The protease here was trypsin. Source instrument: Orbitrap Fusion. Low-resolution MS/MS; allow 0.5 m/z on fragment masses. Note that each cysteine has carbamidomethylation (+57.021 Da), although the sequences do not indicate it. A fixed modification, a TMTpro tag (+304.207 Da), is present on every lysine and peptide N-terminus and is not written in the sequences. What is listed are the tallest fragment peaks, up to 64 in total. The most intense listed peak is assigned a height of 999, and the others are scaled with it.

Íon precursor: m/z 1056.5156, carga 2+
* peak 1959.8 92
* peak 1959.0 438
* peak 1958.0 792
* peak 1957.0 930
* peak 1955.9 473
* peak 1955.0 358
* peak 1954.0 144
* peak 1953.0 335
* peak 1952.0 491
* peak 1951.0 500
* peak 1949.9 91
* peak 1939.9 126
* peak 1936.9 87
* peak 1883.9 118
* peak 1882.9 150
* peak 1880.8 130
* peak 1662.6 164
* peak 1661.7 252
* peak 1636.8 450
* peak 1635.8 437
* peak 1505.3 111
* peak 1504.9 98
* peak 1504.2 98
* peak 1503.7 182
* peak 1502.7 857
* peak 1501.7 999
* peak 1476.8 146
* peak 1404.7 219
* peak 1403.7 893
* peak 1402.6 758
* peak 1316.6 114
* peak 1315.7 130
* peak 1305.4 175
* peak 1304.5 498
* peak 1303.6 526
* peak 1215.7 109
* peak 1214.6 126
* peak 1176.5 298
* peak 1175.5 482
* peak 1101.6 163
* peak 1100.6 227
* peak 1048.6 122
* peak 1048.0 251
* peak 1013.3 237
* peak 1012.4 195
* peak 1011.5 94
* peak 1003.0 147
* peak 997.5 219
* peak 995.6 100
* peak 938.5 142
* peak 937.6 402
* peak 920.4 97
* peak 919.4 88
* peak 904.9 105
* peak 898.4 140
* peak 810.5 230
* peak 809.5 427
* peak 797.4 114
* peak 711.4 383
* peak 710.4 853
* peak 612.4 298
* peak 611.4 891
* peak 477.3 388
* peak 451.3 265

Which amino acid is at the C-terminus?
Lysine (K)

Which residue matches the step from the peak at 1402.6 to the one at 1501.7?
The gap comes to 99.1. The residue that fits is valine (V), residue mass 99.1.

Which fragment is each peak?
{"451.3": "y1 +K", "611.4": "y2 +C", "710.4": "y3 +V", "809.5": "y4 +V", "937.6": "y5 +Q", "1100.6": "y6 +Y", "1214.6": "y7 +N", "1315.7": "y8 +T", "1635.8": "y10 +CC", "477.3": "b2 +GD", "797.4": "b4 +CC", "898.4": "b5 +T", "1012.4": "b6 +N", "1175.5": "b7 +Y", "1303.6": "b8 +Q", "1402.6": "b9 +V", "1501.7": "b10 +V", "1661.7": "b11 +C", "612.4": "y2 M+1", "711.4": "y3 M+1", "810.5": "y4 M+1", "938.5": "y5 M+1", "1101.6": "y6 M+1", "1176.5": "b7 M+1", "1215.7": "y7 M+1", "1304.5": "b8 M+1", "1316.6": "y8 M+1", "1502.7": "b10 M+1", "1636.8": "y10 M+1", "1662.6": "b11 M+1"}

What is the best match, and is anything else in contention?
GDCCTNYQVVCK (99%)